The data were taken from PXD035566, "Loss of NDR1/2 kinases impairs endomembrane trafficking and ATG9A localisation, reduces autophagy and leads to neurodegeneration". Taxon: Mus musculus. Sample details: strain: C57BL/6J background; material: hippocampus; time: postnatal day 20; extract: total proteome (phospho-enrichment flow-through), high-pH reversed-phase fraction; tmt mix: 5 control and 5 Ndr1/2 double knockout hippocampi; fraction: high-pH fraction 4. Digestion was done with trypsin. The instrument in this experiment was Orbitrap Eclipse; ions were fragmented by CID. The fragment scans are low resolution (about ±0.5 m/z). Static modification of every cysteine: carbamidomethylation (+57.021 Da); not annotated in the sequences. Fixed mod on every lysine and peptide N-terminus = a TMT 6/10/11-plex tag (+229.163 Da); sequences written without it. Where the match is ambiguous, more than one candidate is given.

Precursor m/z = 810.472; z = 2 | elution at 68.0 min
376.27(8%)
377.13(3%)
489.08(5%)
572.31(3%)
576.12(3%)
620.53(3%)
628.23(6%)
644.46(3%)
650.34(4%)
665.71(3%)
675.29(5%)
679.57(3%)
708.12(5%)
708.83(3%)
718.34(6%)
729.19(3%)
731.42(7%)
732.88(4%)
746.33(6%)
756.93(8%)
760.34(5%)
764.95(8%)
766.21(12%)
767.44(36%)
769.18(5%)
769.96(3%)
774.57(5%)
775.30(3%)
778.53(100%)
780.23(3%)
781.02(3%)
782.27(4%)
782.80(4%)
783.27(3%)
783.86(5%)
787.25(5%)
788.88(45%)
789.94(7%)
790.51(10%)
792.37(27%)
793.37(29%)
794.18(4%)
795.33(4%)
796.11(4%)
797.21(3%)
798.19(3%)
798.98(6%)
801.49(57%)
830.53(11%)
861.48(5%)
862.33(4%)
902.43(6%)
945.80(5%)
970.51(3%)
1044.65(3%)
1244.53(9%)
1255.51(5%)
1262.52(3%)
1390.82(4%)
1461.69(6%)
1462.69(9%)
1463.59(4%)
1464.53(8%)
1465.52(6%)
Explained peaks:
376.27 → y1 +K
731.42 → y4 +QNL
830.53 → y5 +V
1044.65 → y7 +VD
675.29 → b5
790.51 → b6 +D
1244.53 → b10
861.48 → a7
801.49 → precursor-H2O++
377.13 → y1 iso1
Top candidate: TSGTVDVQNLK
Conf.: 99%
Other possibilities: none in contention
Modifications: only the fixed ones
Calculated mass: 1618.9296 Da
Matched intensity: 20%
Backbone bonds with an ion: 5 of 10
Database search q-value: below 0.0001
Source protein: Cytoplasmic dynein 2 intermediate chain 1 (Dync2i1, Q8C761)
Location: 969-979
Organism: Mus musculus
Precursor neutral mass: 1618.929 Da
Order taken from the database: T1-T4, Q8-L10